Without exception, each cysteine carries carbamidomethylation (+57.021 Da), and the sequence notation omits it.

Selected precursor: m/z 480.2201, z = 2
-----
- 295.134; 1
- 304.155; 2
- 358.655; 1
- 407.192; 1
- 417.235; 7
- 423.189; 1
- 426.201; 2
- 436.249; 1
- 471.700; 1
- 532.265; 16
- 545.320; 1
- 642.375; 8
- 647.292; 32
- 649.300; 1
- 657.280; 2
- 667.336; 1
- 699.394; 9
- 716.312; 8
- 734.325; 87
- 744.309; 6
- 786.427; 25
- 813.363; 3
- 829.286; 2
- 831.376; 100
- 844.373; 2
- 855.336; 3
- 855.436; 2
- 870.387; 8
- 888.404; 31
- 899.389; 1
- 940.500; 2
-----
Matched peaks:
295.134 → b4-H2O
304.155 → y2
532.265 → y4
647.292 → y5
716.312 → y6-H2O
734.325 → y6
813.363 → y7-H2O
831.376 → y7
870.387 → y8-H2O
888.404 → y8
Peptide candidates:
#1 AGPSDDIER, high, 99%
PTMs: none; Elemental formula: C38H62N12O17; Calculated mass: 958.4356 Da; Precursor mass error: -10.4 ppm; Backbone bonds with an ion: 6 of 8; Species: Periconia digitata; Order not shown by the fragments: D6-I7, E8-R9
Probable second peptide in the scan: ATSGPIVADK [z=2] - y5 545.320, y6 642.375, y7 699.394, y8 786.427

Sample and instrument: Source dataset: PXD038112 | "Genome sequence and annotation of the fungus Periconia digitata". The biological source of the sample is Periconia digitata. Sample conditions: strain: Y3 (CNCM I-4278); material: mycelium. Protease for the digest: trypsin. The experiment used timsTOF Pro as its mass spectrometer.